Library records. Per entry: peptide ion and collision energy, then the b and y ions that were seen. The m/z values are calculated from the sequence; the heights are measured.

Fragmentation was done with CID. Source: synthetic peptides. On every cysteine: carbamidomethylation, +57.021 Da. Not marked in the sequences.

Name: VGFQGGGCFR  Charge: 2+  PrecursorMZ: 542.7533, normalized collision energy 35
175.1190[1] y1+
304.1656[9] b3+
322.1874[6] y2+
391.1741[12] y7++
432.2242[22] b4+
464.7083[39] y8++
482.2180[4] y3+
489.2456[5] b5+
493.2191[7] y9++
539.2395[2] y4+
596.2609[24] y5+
653.2824[100] y6+
763.3192[2] b8+
781.3410[27] y7+
910.3876[3] b9+
928.4094[3] y8+
985.4308[7] y9+

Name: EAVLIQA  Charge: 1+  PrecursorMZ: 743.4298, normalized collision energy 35
300.1554[5] b3+
331.1976[8] y3+
413.2395[28] b4+
444.2816[8] y4+
526.3235[100] b5+
543.3501[7] y5+
614.3872[2] y6+
654.3821[57] b6+

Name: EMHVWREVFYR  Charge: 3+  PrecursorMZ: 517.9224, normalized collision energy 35
435.2350[14] y6++
485.2507[14] y3+
528.2747[100] y7++
577.8089[57] y8++
646.3384[29] y9++

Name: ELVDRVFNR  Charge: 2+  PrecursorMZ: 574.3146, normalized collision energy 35
175.1190[3] y1+
346.2036[100] y5++
436.2303[14] y3+
509.7932[55] y8++
535.2987[21] y4+
613.3304[3] b5+
973.5101[14] b8+

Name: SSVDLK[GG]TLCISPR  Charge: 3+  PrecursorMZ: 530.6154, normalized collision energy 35
175.1190[16] y1+
180.1055[2] y3++
272.1717[20] y2+
274.1397[6] b3+
316.6629[21] y5++
359.2037[53] y3+
372.6980[8] b6++
373.2049[17] y6++
389.1667[23] b4+
423.2218[12] b7++
423.7287[51] y7++
472.2878[72] y4+
479.7638[21] b8++
502.2508[52] b5+
544.7977[28] y8++
559.7792[26] b9++
601.3397[27] y9++
616.3212[100] b10++
632.3185[76] y5+
658.8532[85] y10++
659.8372[30] b11++
708.3636[66] b12++
744.3887[21] b6+
745.4025[15] y6+
751.9034[5] y12++
845.4363[37] b7+
846.4502[13] y7+
958.5204[11] b8+
1118.5510[1] b9+